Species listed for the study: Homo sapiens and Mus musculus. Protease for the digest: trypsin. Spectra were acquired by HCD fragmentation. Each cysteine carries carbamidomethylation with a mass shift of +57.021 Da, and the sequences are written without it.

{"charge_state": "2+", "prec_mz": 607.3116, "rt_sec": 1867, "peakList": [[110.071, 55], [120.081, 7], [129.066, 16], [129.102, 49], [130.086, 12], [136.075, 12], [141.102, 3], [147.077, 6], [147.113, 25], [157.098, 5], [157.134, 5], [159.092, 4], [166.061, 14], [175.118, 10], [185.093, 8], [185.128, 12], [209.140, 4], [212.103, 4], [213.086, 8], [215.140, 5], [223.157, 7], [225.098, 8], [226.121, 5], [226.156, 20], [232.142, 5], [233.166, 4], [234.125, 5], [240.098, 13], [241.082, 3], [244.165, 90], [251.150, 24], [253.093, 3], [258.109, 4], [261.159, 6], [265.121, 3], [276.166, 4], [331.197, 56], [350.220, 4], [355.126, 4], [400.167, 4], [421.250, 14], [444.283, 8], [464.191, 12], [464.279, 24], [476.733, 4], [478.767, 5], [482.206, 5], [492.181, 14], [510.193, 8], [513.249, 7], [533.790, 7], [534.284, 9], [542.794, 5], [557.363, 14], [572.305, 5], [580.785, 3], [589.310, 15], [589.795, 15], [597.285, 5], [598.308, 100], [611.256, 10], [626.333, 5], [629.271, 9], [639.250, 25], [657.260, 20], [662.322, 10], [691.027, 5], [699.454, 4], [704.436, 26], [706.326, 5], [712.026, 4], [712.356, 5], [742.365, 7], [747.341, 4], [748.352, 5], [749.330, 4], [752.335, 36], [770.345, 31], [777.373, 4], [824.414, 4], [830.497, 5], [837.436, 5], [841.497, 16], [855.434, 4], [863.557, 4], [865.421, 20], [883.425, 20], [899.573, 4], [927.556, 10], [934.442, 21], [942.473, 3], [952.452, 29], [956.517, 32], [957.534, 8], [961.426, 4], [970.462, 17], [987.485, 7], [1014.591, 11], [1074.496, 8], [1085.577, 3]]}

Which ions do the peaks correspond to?
147.113 -> y1; 244.165 -> y2; 331.197 -> y3; 444.283 -> y4; 557.363 -> y5; 704.436 -> y6; 841.497 -> y7; 421.250 -> y7²⁺; 956.517 -> y8; 478.767 -> y8²⁺; 542.794 -> y9²⁺; 258.109 -> b2; 510.193 -> b4; 657.260 -> b5; 770.345 -> b6; 883.425 -> b7; 970.462 -> b8; 129.102 -> y1-H2O; 130.086 -> y1-NH3; 226.156 -> y2-H2O; 533.790 -> y9-H2O²⁺; 534.284 -> y9-NH3²⁺; 240.098 -> b2-H2O; 241.082 -> b2-NH3; 355.126 -> b3-H2O; 492.181 -> b4-H2O; 639.250 -> b5-H2O; 752.335 -> b6-H2O; 865.421 -> b7-H2O; 952.452 -> b8-H2O; 476.733 -> b8-H2O²⁺; 629.271 -> a5; 855.434 -> a7; 942.473 -> a8; 598.308 -> precursor-H2O²⁺; 157.098 -> internal SP-CO; 185.093 -> internal SP; 225.098 -> internal DH-CO; 233.166 -> internal FL-CO; 253.093 -> internal DH; 261.159 -> internal FL; 513.249 -> internal DHFL; 110.071 -> imm(H); 120.081 -> imm(F)

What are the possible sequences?
  EQDHFLISPK: 99%

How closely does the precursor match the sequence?
Calc. m/z 607.3142, error -4.3 ppm.

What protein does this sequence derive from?
Beta-adducin (ADD2, P35612, Homo sapiens), residues 164 to 173; number of other genes with the same peptide: 1.